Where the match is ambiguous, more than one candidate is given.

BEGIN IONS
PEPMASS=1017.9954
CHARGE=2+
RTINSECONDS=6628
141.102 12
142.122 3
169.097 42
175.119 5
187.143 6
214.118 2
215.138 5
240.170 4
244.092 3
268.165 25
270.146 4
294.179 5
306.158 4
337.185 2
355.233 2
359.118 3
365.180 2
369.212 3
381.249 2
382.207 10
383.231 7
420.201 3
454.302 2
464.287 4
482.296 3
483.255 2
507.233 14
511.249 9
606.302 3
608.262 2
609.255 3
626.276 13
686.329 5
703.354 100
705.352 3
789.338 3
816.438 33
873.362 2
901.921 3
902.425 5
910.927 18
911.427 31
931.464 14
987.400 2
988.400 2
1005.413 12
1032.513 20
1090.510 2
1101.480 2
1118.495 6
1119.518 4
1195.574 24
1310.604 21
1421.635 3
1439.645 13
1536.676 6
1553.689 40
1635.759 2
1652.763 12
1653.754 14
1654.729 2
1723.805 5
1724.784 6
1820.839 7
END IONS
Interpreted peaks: y6+ 703.354, internal PA 169.097, y13+ 1553.689, y7+ 816.438, y16++ iso1 911.427, internal PAV 268.165, y10+ 1195.574, y11+ 1310.604, y9+ 1032.513, y16++ 910.927, y8+ 931.464, y14+ iso1 1653.754, y4+ 507.233, internal PAVNEN[+0.9840] 626.276, y12+ 1439.645, y14+ 1652.763, internal PA-CO 141.102, internal PAVN 382.207, internal PAVNE 511.249, y16+ 1820.839, b4+ 383.231, a2+ 187.143, y6-NH3+ 686.329, y1+ 175.119, b2+ 215.138, y16-H2O++ iso1 902.425, y15+ 1723.805, b3-H2O+ 294.179, y2+ 306.158, internal TPA 270.146, b5-H2O+ 464.287, internal NE 244.092, y3+ 420.201, y12-H2O+ 1421.635, internal TPAV 369.212, b5+ 482.296, y5+ 606.302, internal NEN[+0.9840] 359.118, y16-H2O++ 901.921, a4+ 355.233, a5+ 454.302, internal VN 214.118
Ranked matches:
  LTPAVNEN[+0.9840]YTDIPVSNMR, 0.99
Molecular formula: C87H139N23O31S | Monoisotopic mass: 2033.9728 Da | Error: +1.7 ppm | Share of listed intensity explained: 88% | Backbone bonds with an ion: 16 of 17 | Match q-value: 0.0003

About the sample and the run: The study covers Leishmania tarentolae and Trypanosoma cruzi cruzi. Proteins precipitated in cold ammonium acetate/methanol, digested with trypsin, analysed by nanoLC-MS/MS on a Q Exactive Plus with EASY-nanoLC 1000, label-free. Proteolysis was carried out with trypsin.